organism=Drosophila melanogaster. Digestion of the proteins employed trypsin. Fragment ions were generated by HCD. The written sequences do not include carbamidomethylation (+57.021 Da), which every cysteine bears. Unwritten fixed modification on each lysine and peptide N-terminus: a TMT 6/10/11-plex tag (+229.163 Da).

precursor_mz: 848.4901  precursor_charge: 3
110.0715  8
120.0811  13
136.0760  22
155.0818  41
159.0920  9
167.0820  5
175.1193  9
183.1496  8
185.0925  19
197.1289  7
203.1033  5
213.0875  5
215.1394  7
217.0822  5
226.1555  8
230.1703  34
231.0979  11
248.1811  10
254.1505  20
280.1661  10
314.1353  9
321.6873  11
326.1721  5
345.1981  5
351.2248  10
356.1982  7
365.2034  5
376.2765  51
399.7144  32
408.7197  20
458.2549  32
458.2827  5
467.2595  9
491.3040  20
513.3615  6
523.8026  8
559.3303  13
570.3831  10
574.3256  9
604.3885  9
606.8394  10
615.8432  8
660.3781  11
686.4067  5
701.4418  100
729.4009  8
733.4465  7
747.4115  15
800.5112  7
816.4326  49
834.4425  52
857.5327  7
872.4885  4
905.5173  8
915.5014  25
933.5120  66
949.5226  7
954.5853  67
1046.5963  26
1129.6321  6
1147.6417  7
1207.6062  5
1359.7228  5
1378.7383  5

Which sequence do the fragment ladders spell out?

The neutral mass calculated from the precursor m/z 848.4901 and charge 3+ is 2542.448 Da.

From the C-terminus, the y series, with water plus one proton (19.018) as its origin:
y1 376.2765: +357.2587 = K(+229.16)
y2 491.3040: +115.0275 = D
y3 604.3885: +113.0845 = L/I
y4 701.4418: +97.0533 = P
y5 800.5112: +99.0694 = V
y6 857.5327: +57.0215 = G
y7 954.5853: +97.0526 = P
Gap from the last y ion to MH+: 1588.87 = residues left unassigned

b ladder, starting at 1.007 for a proton, read from the N-terminus:
b1 345.1981: +344.1908 = D with the terminal +229.16
b2 458.2827: +113.0846 = L/I
b3 559.3303: +101.0476 = T
b4 660.3781: +101.0478 = T
b5 747.4115: +87.0334 = S
b6 834.4425: +87.0310 = S
b7 933.5120: +99.0695 = V
b8 1046.5963: +113.0843 = L/I
b9 1147.6417: +101.0454 = T

From b 1147.6417, y 954.5853 and the neutral mass: 442.24 = residues left unassigned

From these steps alone: DLTTSSVLT<442.24>PGVPLDK. L is written for L/I.

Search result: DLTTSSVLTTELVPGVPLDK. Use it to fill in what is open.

TELV accounts for the 442.24 gap (calc. 442.243).
Total: 2542.451 Da calculated, 2542.448 Da from the precursor.

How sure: 99%
Peak annotations:
m/z 701.4418: y4
m/z 954.5853: y7
m/z 933.5120: b7
m/z 834.4425: b6
m/z 376.2765: y1
m/z 816.4326: b6-H2O
m/z 155.0818: int PG
m/z 230.1703: cleaved tag
m/z 1046.5963: b8
m/z 915.5014: b7-H2O
m/z 254.1505: int VPG
m/z 491.3040: y2
m/z 185.0925: int TT-H2O
m/z 747.4115: b5
m/z 559.3303: b3
m/z 660.3781: b4
m/z 231.0979: int TE
m/z 351.2248: y4²⁺
m/z 604.3885: y3
m/z 905.5173: a7
m/z 729.4009: b5-H2O
m/z 197.1289: int VP
m/z 857.5327: y6
m/z 215.1394: int LT
m/z 1147.6417: b9
m/z 800.5112: y5
m/z 1129.6321: b9-H2O
m/z 203.1033: int TT
m/z 213.0875: int TE-H2O
m/z 458.2827: b2
m/z 345.1981: b1
m/z 1359.7228: b11-H2O
m/z 326.1721: int PLD